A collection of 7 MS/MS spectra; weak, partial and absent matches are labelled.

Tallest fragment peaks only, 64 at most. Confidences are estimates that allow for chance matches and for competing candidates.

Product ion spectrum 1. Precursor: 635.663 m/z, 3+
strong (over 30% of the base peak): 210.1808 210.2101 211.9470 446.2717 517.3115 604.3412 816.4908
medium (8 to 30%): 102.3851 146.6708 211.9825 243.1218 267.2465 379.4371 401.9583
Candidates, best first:
1. DGPSAGITM(+15.99)ATALVSALTGR (uncertain, 60%)
Peak labels: 604.3412 = y6 | 446.2717 = y4 | 517.3115 = y5 | 816.4908 = y8

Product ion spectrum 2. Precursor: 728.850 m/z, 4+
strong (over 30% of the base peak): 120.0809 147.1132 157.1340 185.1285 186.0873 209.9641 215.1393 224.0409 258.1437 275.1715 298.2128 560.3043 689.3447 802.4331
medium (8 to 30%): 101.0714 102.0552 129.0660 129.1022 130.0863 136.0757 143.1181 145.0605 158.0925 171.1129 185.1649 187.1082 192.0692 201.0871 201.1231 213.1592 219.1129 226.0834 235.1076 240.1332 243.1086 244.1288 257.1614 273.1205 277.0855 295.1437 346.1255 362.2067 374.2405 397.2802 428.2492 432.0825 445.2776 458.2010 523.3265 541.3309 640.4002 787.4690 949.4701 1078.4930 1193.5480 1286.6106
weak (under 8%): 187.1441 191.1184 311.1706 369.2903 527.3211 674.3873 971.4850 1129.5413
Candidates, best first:
1. LALVSGVFAESGQNASSTDEM(+15.99)LEDAVQK (secure, 99%)
PTMs: oxidation on M21
Chemical formula: C122H198N32O48S
Explained intensity: 76%
Protein match: Pyruvate kinase (pyk, P80885)
Protein's organism: Bacillus subtilis
Peak labels: 120.0809 = imm. F | 185.1285 = b2 | 298.2128 = b3 | 689.3447 = y6 | 802.4331 = y7 | 147.1132 = y1 | 157.1340 = a2 | 275.1715 = y2 | 560.3043 = y5 | 258.1437 = y2-NH3 | 186.0873 = internal-GQ | 129.1022 = y1-H2O | 949.4701 = y8 | 130.0863 = y1-NH3 | 185.1649 = internal-LV-CO | 541.3309 = b6 | 102.0552 = imm. E | 143.1181 = internal-AV-CO | 201.0871 = internal-AE | 374.2405 = y3 | 257.1614 = y2-H2O | 158.0925 = internal-GQ-CO | 244.1288 = internal-VSG | 445.2776 = y4 | 273.1205 = internal-SGQ | 640.4002 = b7 | 219.1129 = internal-FA | 428.2492 = y4-NH3 | 171.1129 = internal-AV | 243.1086 = internal-QN | 1193.5480 = y10 | 787.4690 = b8 | 187.1082 = internal-VS | 1078.4930 = y9 | 101.0714 = imm. Q | 397.2802 = b4 | 346.1255 = internal-TDE | 277.0855 = internal-EM(+15.99) | 213.1592 = internal-LV | 523.3265 = b6-H2O | 145.0605 = internal-SG | 191.1184 = internal-FA-CO | 1129.5413 = y10-CH4SO

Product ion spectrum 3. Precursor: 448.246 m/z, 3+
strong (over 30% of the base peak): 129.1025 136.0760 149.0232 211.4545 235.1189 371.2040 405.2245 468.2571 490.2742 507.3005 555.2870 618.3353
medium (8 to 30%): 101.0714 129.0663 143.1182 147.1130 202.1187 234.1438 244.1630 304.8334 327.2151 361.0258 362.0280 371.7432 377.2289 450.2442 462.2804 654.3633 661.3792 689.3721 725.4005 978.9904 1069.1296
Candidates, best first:
1. RLGYQAVSPHSK (secure, 99%)
PTMs: none
Chemical formula: C59H95N19O17
Explained intensity: 61%
Protein match: Quinol oxidase subunit 2 (qoxA, P34957)
Protein's organism: Bacillus subtilis
Peak labels: 490.2742 = b4 | 618.3353 = b5 | 136.0760 = imm. Y | 371.2040 = y3 | 468.2571 = y4 | 235.1189 = internal-PH | 129.1025 = y1-H2O | 555.2870 = y5 | 101.0714 = imm. Q | 725.4005 = y7 | 462.2804 = a4 | 661.3792 = a6 | 327.2151 = b3 | 147.1130 = y1 | 450.2442 = y4-H2O | 689.3721 = b6 | 234.1438 = y2 | 654.3633 = y6

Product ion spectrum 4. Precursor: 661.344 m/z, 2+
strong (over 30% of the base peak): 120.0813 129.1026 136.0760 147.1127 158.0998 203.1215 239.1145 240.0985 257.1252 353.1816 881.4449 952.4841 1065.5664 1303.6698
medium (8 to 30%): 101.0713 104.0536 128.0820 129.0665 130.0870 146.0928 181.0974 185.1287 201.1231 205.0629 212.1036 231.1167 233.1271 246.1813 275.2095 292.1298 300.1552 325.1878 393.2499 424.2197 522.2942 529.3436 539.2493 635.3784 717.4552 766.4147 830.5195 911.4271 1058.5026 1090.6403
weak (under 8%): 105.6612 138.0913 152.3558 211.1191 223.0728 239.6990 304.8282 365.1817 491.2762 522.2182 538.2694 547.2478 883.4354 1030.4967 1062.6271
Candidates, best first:
1. QQLADMIEFVK (secure, 99%)
PTMs: none
Chemical formula: C59H96N14O18S
Explained intensity: 58%
Protein match: Peptide deformylase 2 (defB, Q45495)
Protein's organism: Bacillus subtilis
Peak labels: 240.0985 = b2-NH3 | 353.1816 = b3-NH3 | 952.4841 = y8 | 1065.5664 = y9 | 881.4449 = y7 | 147.1127 = y1 | 120.0813 = imm. F | 129.1026 = y1-H2O | 239.1145 = b2-H2O | 257.1252 = b2 | 130.0870 = y1-NH3 | 104.0536 = imm. M | 393.2499 = y3 | 766.4147 = y6 | 911.4271 = b8-H2O | 635.3784 = y5 | 246.1813 = y2 | 539.2493 = b5-NH3 | 300.1552 = internal-LAD | 424.2197 = b4-NH3 | 1058.5026 = b9-H2O | 101.0713 = a1 | 522.2942 = y4 | 185.1287 = internal-LA | 538.2694 = b5-H2O

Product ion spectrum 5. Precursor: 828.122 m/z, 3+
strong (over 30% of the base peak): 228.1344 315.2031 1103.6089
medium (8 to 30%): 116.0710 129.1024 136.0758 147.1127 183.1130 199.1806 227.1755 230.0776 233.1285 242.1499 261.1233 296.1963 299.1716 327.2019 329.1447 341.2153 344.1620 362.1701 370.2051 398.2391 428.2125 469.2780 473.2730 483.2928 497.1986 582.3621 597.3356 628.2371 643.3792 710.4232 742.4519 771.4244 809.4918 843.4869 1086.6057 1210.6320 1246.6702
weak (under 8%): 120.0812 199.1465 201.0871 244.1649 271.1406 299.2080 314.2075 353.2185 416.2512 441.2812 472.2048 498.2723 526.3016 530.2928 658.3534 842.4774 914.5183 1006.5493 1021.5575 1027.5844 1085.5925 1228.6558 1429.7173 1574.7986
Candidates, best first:
1. GAVIAAGAIVVNDVEPYTVVAGTPAK (probable, 90%)
PTMs: none
Chemical formula: C112H184N28O35
Explained intensity: 49%
Protein match: 2,3,4,5-tetrahydropyridine-2,6-dicarboxylate N-acetyltransferase (dapD, A0AAX3RHN1)
Protein's organism: Bacillus subtilis
Peak labels: 1103.6089 = y11 | 228.1344 = b3 | 315.2031 = y3 | 843.4869 = y9 | 643.3792 = y7 | 398.2391 = y4-H2O | 147.1127 = y1 | 327.2019 = internal-VVAG | 473.2730 = y5 | 341.2153 = b4 | 329.1447 = internal-VND | 483.2928 = b6 | 362.1701 = internal-PYT | 129.1024 = y1-H2O | 136.0758 = imm. Y | 242.1499 = internal-GAI | 428.2125 = internal-VVND | 742.4519 = y8 | 344.1620 = internal-PYT-H2O | 1006.5493 = y10 | 1085.5925 = y11-H2O | 271.1406 = internal-AAGA | 416.2512 = y4 | 526.3016 = y6-H2O | 1429.7173 = y14-NH3

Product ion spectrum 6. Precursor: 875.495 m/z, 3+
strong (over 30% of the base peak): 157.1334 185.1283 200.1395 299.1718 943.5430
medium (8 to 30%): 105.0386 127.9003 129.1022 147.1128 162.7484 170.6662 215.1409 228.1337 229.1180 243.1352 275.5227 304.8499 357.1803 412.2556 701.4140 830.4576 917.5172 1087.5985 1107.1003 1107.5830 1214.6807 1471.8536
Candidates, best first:
1. ALNIEEIIASVKEATVLELNDLVK (probable, 90%)
PTMs: none
Chemical formula: C117H202N28O39
Explained intensity: 83%
Protein match: Large ribosomal subunit protein bL12 (rplL, P02394)
Protein's organism: Bacillus subtilis
Peak labels: 157.1334 = a2 | 299.1718 = b3 | 185.1283 = b2 | 943.5430 = y8 | 200.1395 = internal-LN-CO | 830.4576 = y7 | 229.1180 = internal-DL | 129.1022 = y1-H2O | 228.1337 = internal-LN | 1471.8536 = y13 | 147.1128 = y1 | 1107.1003 = y20 2+ | 701.4140 = y6 | 243.1352 = internal-IE | 412.2556 = b4 | 215.1409 = internal-IE-CO | 1214.6807 = y11

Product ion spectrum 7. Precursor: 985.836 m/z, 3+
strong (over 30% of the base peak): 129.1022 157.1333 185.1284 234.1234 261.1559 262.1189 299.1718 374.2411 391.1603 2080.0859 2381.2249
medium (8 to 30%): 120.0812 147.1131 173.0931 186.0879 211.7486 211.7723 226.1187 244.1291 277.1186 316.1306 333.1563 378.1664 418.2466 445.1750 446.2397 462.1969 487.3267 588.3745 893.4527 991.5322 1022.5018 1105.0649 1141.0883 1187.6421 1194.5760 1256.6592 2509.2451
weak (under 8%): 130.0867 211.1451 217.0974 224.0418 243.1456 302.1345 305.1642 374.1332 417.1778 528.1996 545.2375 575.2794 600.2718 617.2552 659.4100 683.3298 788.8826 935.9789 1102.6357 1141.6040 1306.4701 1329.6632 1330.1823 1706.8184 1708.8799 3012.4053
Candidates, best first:
1. IANFETAEPLYYRAEPVGC[+71.0371]TATILNK (probable, 90%)
Protein match: Manganese-dependent inorganic pyrophosphatase (ppaC, P37487)
Protein's organism: Bacillus subtilis
Peak labels: 299.1718 = b3 | 2080.0859 = y18 | 2381.2249 = y21 | 261.1559 = y2 | 185.1284 = b2 | 374.2411 = y3 | 157.1333 = a2 | 234.1234 = internal-NF-CO | 129.1022 = y1-H2O | 262.1189 = internal-NF | 391.1603 = internal-NFE | 1187.6421 = y11 | 277.1186 = internal-FE | 186.0879 = internal-AN | 418.2466 = a4 | 147.1131 = y1 | 487.3267 = y4 | 120.0812 = imm. F | 991.5322 = y9 | 462.1969 = internal-ANFE | 446.2397 = b4 | 333.1563 = internal-ANF | 588.3745 = y5 | 1105.0649 = y19 2+ | 244.1291 = y2-NH3 | 173.0931 = internal-TA | 378.1664 = internal-FET | 243.1456 = y2-H2O | 302.1345 = internal-ETA | 130.0867 = y1-NH3 | 211.1451 = internal-PL | 575.2794 = b5 | 659.4100 = y6

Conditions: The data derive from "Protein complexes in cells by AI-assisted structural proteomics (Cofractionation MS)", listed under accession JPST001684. Sampled organism(s): Bacillus subtilis subsp. subtilis str. 168. Proteolysis: trypsin. Data acquired on Q Exactive.